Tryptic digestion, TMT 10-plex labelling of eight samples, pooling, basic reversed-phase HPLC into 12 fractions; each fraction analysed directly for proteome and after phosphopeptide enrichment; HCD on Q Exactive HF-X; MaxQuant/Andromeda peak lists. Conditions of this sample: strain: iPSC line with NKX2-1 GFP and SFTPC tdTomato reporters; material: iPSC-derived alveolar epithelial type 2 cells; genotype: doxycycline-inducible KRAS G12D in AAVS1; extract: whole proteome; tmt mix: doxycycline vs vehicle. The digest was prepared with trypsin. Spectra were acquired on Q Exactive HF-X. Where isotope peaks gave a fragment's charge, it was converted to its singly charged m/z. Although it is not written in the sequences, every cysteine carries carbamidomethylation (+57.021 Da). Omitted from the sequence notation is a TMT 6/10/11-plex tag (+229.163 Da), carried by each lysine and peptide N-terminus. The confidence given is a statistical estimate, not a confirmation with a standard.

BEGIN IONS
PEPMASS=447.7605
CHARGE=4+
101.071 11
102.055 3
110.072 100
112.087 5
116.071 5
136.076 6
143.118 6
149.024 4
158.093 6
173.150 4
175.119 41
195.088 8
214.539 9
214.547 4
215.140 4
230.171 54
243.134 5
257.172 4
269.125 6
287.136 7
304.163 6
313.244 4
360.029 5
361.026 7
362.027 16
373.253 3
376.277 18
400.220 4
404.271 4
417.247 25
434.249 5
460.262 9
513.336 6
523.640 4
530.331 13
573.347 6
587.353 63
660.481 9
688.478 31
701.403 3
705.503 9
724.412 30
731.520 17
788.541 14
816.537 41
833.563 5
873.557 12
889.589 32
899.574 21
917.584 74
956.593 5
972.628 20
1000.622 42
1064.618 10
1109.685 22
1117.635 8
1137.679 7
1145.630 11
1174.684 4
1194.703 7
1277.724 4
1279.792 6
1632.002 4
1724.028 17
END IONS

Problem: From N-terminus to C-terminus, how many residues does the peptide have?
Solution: The peptide has 11 residues.

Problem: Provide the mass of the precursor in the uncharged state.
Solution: A neutral mass of 1787.013 Da follows from (m/z − 1.00728) × 4.

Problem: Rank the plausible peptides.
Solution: TKQTM(+15.99)HGILER
Match confidence: secure, 99%

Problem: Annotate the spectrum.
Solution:
y(1) 175.119
y(2) 304.163
y(3) 417.247
y(4) 530.331
y(5) 587.353
y(6) 724.412
b(2) 688.478
b(3) 816.537
b(4) 917.584
b(5) 1064.618
y(1)-NH3 158.093
y(2)-NH3 287.136
y(3)-NH3 400.220
b(4)-H2O 899.574
b(5)-CH4SO 1000.622
b(6)-CH4SO 1137.679
b(7)-CH4SO 1194.703
a(2) 660.481
a(3) 788.541
a(4) 889.589
int. HG 195.088
int. LE-CO 215.140
int. LE 243.134
immonium Q 101.071
immonium E 102.055
immonium H 110.072
immonium R-NH3 112.087
cleaved tag 230.171

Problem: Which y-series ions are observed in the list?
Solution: y1, y2, y3, y4, y5 and y6.

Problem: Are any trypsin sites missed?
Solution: 1: after K2.